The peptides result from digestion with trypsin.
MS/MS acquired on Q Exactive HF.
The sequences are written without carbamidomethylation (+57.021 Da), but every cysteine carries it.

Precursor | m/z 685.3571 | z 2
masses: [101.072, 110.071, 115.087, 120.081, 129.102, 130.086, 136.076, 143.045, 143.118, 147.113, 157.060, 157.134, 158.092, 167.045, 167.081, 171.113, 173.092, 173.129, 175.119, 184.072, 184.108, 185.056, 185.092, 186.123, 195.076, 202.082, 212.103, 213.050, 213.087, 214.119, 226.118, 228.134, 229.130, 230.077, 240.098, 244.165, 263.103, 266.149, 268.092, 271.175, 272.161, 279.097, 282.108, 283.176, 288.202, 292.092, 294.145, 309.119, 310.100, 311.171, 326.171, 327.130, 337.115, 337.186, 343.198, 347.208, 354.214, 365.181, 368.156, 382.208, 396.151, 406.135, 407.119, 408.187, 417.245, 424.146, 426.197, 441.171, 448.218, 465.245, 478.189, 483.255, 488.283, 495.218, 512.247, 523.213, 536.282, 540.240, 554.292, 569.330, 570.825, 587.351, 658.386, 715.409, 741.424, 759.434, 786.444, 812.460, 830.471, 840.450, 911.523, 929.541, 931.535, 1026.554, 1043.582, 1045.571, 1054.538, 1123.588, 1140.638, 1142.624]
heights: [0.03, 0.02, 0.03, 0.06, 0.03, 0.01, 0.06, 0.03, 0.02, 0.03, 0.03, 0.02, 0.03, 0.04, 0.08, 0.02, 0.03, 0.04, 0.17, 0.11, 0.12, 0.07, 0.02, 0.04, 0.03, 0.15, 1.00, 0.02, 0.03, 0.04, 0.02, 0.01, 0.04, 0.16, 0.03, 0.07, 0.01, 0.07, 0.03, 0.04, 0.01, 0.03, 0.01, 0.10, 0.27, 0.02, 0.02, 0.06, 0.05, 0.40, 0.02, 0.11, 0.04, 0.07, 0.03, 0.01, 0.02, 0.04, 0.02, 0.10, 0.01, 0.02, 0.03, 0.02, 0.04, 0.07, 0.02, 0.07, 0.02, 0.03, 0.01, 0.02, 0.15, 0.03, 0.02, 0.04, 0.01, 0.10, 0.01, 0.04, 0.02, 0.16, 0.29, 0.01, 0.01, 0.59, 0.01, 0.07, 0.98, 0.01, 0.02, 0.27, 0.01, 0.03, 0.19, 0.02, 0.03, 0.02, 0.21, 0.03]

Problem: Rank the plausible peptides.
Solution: NDPNVATAVAELR
Certainty: 99%

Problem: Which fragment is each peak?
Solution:
175.119 y1
288.202 y2
417.245 y3
488.283 y4
587.351 y5
658.386 y6
759.434 y7
830.471 y8
929.541 y9
1043.582 y10
1140.638 y11
570.825 y11 2+
230.077 b2
327.130 b3
441.171 b4
540.240 b5
158.092 y1-NH3
271.175 y2-NH3
741.424 y7-H2O
812.460 y8-H2O
911.523 y9-H2O
1026.554 y10-NH3
213.050 b2-NH3
309.119 b3-H2O
310.100 b3-NH3
424.146 b4-NH3
523.213 b5-NH3
202.082 a2
512.247 a5
143.118 int. VA-CO
171.113 int. VA
173.092 int. AT
184.108 int. PN-CO
185.092 int. DP-CO
186.123 int. NV-CO
212.103 int. PN
213.087 int. DP
214.119 int. NV
272.161 int. VAT
311.171 int. PNV
343.198 int. VATA
382.208 int. PNVA
426.197 int. DPNV
483.255 int. PNVAT
554.292 int. PNVATA